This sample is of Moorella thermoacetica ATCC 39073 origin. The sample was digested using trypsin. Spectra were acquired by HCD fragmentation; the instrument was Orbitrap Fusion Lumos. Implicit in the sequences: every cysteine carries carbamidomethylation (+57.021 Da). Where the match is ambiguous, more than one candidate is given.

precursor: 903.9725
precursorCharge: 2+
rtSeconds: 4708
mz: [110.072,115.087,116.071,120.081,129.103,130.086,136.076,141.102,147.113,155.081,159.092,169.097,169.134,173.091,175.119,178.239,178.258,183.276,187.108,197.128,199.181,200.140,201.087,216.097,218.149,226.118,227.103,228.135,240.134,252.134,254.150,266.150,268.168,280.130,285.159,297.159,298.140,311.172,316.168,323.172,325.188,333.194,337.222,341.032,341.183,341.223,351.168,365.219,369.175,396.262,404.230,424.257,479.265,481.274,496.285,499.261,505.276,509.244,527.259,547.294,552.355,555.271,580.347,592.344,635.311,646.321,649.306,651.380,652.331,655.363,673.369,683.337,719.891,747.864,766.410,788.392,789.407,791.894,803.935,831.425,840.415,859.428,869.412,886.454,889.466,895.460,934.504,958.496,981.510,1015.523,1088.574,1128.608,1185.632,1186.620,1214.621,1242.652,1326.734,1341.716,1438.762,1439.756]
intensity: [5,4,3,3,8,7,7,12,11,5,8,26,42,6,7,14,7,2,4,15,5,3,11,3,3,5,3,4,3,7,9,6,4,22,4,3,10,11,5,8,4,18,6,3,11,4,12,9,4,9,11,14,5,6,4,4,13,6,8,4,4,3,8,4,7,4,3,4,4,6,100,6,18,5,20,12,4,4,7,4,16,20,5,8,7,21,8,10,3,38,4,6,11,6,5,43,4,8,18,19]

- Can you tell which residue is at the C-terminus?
  Residue: lysine (K).

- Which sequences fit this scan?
  EAPAPVGGLGVADPATAWK - 0.99

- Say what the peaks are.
  y6 = 673.369 | y13 = 1242.652 | PV-CO internal = 169.134 | y10 = 1015.523 | AP internal = 169.097 | b3-H2O = 280.130 | p-NH3^2+ = 895.460 | y8 = 859.428 | y15 M+1 = 1439.756 | y15^2+ = 719.891 | y15 = 1438.762 | y2 = 333.194 | PV internal = 197.128 | PVGGL internal = 424.257 | y4 = 505.276 | AP-CO internal = 141.102 | b4-H2O = 351.168 | y7 = 788.392 | y12 = 1185.632 | y3 = 404.230 | PVGG internal = 311.172 | b2 = 201.087 | a4 = 341.183 | y1 = 147.113 | b3 = 298.140 | y9 = 958.496 | PVG internal = 254.150 | PAPV internal = 365.219 | imm(W) = 159.092 | y1-H2O = 129.103 | PATAW internal = 527.259 | y14 = 1341.716 | y17^2+ = 803.935 | y1-NH3 = 130.086 | y11 = 1128.608 | PAP internal = 266.150 | a2 = 173.091 | PVGGLG internal = 481.274 | y6-H2O = 655.363 | y2-NH3 = 316.168 | PAPVGG internal = 479.265 | b4 = 369.175 | b10-H2O = 831.425 | y10-H2O^2+ = 499.261 | APVG internal = 325.188 | b6-H2O = 547.294 | APV internal = 268.168 | GGL internal = 228.135 | APA internal = 240.134

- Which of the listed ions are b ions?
  b2, b3 and b4.

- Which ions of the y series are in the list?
  y1, y2, y3, y4, y6, y7, y8, y9, y10, y11, y12, y13, y14, y15 and y17.